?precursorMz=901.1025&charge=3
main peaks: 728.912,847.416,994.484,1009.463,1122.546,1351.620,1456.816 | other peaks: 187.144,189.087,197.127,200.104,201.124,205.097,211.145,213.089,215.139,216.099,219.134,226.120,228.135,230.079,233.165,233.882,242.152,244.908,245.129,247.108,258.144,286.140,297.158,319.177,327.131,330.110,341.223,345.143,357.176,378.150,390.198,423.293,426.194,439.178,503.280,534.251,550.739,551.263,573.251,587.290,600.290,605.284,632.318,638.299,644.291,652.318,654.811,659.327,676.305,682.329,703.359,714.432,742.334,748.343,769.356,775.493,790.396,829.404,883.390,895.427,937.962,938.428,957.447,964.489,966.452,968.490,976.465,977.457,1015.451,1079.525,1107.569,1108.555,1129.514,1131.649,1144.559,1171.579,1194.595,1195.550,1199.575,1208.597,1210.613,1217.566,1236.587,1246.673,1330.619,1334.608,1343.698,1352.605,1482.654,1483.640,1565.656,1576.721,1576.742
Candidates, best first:
1) LGDYISWHNLMYTIFGSAEINEK: almost certain
Modifications: none; Calculated mass: 2700.2894 Da; Bond coverage: 12 of 22; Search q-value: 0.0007; Protein: Pentraxin family member (apcs, A0A8M1Q134); Organism: Danio rerio; Residues the ladder does not order: L1-D3, Y4-L10, N21-K23
Matched peaks: 994.484 (y9) | 847.416 (y8) | 1330.619 (b11) | 1208.597 (y11) | 390.198 (y3) | 1171.579 (a10) | 1199.575 (b10) | 503.280 (y4) | 1576.721 (b13-H2O) | 632.318 (y5) | 703.359 (y6) | 1107.569 (y10) | 790.396 (y7) | 286.140 (b3) | 357.176 (internal-EIN) | 258.144 (a3) | 977.457 (y9-NH3) | 216.099 (internal-GSA) | 895.427 (parent-NH3^3) | 829.404 (y8-H2O) | 600.290 (b10^2) | 976.465 (y9-H2O)

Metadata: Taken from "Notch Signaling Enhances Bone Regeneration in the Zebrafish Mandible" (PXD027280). The sample material stems from Danio rerio. The sample: material: regenerating mandible tissue. Protein cleavage by trypsin. Instrument | Q Exactive HF. Fragment peaks have been charge-reduced to 1+ wherever their charge could be determined.